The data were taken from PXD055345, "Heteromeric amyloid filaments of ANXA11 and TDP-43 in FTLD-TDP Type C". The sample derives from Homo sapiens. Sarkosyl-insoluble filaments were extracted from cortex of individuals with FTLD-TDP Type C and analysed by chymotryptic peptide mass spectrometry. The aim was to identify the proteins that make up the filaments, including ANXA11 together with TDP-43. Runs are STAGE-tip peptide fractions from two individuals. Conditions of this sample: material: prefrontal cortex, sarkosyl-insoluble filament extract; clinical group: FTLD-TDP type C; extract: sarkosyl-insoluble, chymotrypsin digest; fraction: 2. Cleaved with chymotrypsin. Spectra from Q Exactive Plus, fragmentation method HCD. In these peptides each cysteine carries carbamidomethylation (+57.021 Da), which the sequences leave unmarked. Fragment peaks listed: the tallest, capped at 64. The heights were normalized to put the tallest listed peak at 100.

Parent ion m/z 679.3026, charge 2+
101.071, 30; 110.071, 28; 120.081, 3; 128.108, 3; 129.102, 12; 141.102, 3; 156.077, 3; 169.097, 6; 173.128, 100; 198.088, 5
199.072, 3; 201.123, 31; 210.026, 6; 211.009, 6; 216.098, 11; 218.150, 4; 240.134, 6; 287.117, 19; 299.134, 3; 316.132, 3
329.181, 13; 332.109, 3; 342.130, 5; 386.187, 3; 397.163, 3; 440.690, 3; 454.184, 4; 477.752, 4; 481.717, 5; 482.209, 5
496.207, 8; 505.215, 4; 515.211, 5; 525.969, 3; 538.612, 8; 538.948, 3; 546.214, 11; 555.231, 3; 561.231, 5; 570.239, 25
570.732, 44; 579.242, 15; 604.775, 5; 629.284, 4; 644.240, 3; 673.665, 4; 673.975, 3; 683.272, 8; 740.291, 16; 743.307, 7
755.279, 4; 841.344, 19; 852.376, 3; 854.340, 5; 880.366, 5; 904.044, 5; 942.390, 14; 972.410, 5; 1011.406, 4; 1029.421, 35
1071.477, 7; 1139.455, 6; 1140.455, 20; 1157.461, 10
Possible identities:
1) TVQSTTGHCVHM: confident, 99%
Monoisotopic mass: 1356.5915 Da | Precursor mass error: -0.6 ppm | Intensity explained: 75% | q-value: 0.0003 | Source protein: Heterogeneous nuclear ribonucleoprotein F (HNRNPF, P52597) | Residues: 282-293 | Species: Homo sapiens | Precursor neutral mass: 1356.591 Da
Marked peaks:
- 101.071: Imm-Q
- 110.071: Imm-H
- 173.128: a2
- 198.088: internal QS-H2O
- 201.123: b2
- 216.098: internal QS
- 287.117: y2
- 329.181: b3
- 386.187: y3
- 397.163: internal HCV
- 454.184: internal GHCV
- 515.211: y9 2+
- 546.214: y4
- 570.239: y10-H2O 2+
- 570.732: y10-NH3 2+
- 579.242: y10 2+
- 604.775: b11 2+
- 683.272: y5
- 740.291: y6
- 841.344: y7
- 942.390: y8
- 972.410: b9
- 1011.406: y9-H2O
- 1029.421: y9
- 1071.477: b10
- 1139.455: y10-H2O
- 1140.455: y10-NH3
- 1157.461: y10